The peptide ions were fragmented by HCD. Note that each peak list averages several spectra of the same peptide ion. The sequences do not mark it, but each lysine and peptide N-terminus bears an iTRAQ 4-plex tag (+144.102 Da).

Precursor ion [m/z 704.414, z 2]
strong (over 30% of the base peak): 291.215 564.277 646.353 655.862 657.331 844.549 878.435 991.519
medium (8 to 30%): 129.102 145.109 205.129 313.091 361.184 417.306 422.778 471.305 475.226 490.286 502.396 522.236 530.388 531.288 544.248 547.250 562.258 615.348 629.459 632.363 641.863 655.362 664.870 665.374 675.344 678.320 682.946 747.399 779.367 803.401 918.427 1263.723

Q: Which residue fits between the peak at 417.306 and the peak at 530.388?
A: A gap of 113.082 fits leucine or isoleucine (L/I), residue mass 113.084.

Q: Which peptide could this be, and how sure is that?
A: KIVTNPYER (confidence 0.99)

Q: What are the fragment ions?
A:
- y8+, 991.52
- b5+, 844.55
- y7+, 878.44
- y4+, 564.28
- y6+, 779.37
- b3+, 629.46
- b2+, 530.39
- b6++, 471.31
- b5++, 422.78
- y4-NH3+, 547.25
- b1+, 417.31
- a2+, 502.40
- cleaved tag, 145.11
- y5+, 678.32

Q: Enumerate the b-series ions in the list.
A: b1, b2, b3, b5 and b6.

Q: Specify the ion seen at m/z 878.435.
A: The peak at m/z 878.435 is the ion y7+, which here means the last 7 residues (VTNPYER), charge 1+.

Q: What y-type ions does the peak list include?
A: y4, y5, y6, y7 and y8.